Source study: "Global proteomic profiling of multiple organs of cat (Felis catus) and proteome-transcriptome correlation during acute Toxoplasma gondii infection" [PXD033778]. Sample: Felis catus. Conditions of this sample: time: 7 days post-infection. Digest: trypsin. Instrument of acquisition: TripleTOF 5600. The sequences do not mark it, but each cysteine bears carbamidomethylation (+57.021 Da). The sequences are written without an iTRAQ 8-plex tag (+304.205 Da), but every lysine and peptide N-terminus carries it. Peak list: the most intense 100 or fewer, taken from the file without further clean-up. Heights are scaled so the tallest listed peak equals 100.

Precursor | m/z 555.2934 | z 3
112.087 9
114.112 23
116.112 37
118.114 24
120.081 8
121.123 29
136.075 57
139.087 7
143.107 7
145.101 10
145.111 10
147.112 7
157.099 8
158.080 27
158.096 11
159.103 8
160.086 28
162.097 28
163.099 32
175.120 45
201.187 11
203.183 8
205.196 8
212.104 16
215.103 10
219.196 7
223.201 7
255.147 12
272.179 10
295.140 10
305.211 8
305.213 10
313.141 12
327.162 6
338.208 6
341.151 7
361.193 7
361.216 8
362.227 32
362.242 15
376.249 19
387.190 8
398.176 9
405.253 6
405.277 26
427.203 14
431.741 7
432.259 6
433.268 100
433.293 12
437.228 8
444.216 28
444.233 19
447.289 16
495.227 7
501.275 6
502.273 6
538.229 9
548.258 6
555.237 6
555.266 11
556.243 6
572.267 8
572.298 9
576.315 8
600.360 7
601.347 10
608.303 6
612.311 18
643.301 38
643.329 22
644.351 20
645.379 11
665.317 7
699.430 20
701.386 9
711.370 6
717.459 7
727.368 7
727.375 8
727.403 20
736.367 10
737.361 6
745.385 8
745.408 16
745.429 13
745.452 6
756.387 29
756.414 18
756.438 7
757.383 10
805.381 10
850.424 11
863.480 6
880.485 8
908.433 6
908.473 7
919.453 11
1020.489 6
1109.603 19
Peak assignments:
y1 +R	175.120
y3 +PD	387.190
y4 +G	444.216
y5 +Q	572.267
y7 +LA	756.387
y8 +Y	919.453
y9 +T	1020.489
b1 +G	362.227
b2 +A	433.268
b4 +PN	644.351
b5 +T	745.408
b6 +Y	908.473
y12-NH3²⁺	643.301
b5-H2O	727.403
a2	405.277
immonium R-NH3	112.087
immonium Y	136.075
intact tag	305.211
reporter	114.112
reporter	116.112
reporter	118.114
reporter	121.123
Hits:
* GAPNTYLAQGPDR | 99%
PTMs: only the fixed ones
Elemental formula: C65[13C]7H114N21[15N]O23
Calculated mass: 1662.8632 Da
Mass error: -2.9 ppm
From protein: NFKB inhibitor beta (NFKBIB, A0ABI8A8X1)
Protein positions: 156-168
Taxon: Felis catus
Observed mass: 1662.858 Da
Order not shown by the fragments: P3-N4, L7-A8, P11-D12